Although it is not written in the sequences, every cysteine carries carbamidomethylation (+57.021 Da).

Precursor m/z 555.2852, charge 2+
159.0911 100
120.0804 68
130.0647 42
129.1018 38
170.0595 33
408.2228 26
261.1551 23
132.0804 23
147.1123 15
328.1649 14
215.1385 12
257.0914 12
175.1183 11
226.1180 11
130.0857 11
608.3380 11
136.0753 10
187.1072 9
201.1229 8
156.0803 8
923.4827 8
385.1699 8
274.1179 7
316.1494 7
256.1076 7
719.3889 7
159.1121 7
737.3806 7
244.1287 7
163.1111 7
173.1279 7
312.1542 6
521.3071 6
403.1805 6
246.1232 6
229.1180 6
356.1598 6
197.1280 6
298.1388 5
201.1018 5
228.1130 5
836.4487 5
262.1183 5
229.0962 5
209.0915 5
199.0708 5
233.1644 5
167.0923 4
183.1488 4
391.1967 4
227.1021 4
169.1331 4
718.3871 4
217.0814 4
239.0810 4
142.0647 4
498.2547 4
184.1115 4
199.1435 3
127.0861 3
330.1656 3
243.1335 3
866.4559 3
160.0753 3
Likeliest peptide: WSVESIFNK, almost certain
Mods: none | Calculated monoisotopic mass: 1108.5553 Da | Share of listed intensity explained: 60% | Bonds covered: 8 of 8 | Organism: Homo sapiens | Measured neutral mass: 1108.556 Da | Order not shown by the fragments: none
Fragment matches:
- 120.0804: imm(F)
- 129.1018: y(1)-H2O
- 130.0857: y(1)-NH3
- 147.1123: y(1)
- 159.0911: imm(W)
- 159.1121: internal SV-CO
- 173.1279: internal SI-CO
- 187.1072: internal SV
- 199.0708: internal ES-H2O
- 201.1229: internal SI
- 217.0814: internal ES
- 229.1180: internal VE
- 244.1287: y(2)-NH3
- 246.1232: a(2)
- 256.1076: b(2)-H2O
- 261.1551: y(2)
- 262.1183: internal FN
- 274.1179: b(2)
- 298.1388: internal SVE-H2O
- 312.1542: internal ESI-H2O
- 316.1494: internal SVE
- 330.1656: internal ESI
- 391.1967: y(3)-NH3
- 403.1805: internal SVES
- 408.2228: y(3)
- 521.3071: y(4)
- 608.3380: y(5)
- 737.3806: y(6)
- 836.4487: y(7)
- 923.4827: y(8)

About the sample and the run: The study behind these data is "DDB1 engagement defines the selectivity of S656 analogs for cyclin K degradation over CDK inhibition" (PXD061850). The sample originates from Homo sapiens. The study characterises S656, a molecular glue degrader that drives CRL4-dependent degradation of cyclin K, found in a phenotypic screen of primary acute myeloid leukemia specimens. Whole-proteome mass spectrometry compared OCI-AML5 cells treated for 5 hours with 8 µM S656 or DMSO vehicle in biological triplicate. Experimental condition: strain: OCI-AML5; material: cells. The proteins were cleaved with trypsin. MS/MS on Q Exactive HF, fragmentation by HCD.